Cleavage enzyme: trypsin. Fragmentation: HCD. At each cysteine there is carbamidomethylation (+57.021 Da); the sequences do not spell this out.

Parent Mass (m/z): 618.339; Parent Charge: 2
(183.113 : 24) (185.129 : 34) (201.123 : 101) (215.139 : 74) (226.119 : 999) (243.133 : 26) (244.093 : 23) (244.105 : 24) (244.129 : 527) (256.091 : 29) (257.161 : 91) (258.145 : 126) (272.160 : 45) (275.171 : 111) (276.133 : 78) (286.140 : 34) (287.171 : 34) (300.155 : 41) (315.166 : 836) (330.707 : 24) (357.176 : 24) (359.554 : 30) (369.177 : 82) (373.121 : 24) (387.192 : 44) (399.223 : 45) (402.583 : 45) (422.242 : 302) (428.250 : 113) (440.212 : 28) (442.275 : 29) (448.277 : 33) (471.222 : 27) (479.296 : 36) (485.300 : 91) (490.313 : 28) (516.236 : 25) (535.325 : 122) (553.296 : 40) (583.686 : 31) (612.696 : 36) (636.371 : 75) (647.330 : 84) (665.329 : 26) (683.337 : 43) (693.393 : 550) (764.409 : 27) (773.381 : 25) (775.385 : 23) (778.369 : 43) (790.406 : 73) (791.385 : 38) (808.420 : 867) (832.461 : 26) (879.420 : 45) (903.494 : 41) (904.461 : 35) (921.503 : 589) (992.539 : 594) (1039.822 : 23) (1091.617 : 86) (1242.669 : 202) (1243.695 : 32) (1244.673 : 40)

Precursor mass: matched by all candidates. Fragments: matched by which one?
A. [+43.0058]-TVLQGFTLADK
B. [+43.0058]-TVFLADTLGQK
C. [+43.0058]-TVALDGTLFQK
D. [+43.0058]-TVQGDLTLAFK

Which one? C, [+43.0058]-TVALDGTLFQK.

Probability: 99%
Interpreted peaks: 275.171 = y2, 422.242 = y3, 535.325 = y4, 636.371 = y5, 693.393 = y6, 808.420 = y7, 921.503 = y8, 992.539 = y9, 1091.617 = y10, 244.129 = b2, 315.166 = b3, 428.250 = b4, 257.161 = y2-H2O, 258.145 = y2-NH3, 790.406 = y7-H2O, 903.494 = y8-H2O, 226.119 = b2-H2O, 683.337 = b7-H2O, 287.171 = a3, 185.129 = AL internal, 215.139 = TL internal, 272.160 = GTL internal, 276.133 = FQ internal, 286.140 = LDG internal, 300.155 = ALD internal, 357.176 = ALDG internal, 399.223 = VALD internal